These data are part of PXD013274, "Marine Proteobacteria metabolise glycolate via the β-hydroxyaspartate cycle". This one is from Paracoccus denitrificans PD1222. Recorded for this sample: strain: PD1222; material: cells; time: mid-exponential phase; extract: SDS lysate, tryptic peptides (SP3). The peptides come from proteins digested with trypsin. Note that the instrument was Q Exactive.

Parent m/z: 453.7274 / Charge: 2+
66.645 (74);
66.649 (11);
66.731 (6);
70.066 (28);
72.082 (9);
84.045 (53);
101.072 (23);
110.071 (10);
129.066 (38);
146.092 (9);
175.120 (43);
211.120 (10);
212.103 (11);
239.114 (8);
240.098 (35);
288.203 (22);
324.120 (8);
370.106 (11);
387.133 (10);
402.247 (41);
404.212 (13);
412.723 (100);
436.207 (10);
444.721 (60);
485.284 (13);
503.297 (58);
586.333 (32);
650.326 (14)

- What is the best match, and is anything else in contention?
  QQM[+15.9949]TNLR
Estimated confidence: 0.99

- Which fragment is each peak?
  * 175.12 = y1
* 288.20 = y2
* 402.25 = y3
* 503.30 = y4
* 650.33 = y5
* 485.28 = y4-H2O
* 586.33 = y5-CH4SO
* 239.11 = b2-H2O
* 240.10 = b2-NH3
* 387.13 = b3-NH3
* 101.07 = a1
* 444.72 = prec-H2O 2+
* 84.05 = immonium Q-NH3

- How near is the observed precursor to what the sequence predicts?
  The theoretical value, m/z 453.7267, yields a relative error of +1.5 ppm.

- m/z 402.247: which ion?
  What appears at m/z 402.247 is y3, namely the last 3 residues (NLR), charge 1+.

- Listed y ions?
  y1, y2, y3, y4 and y5.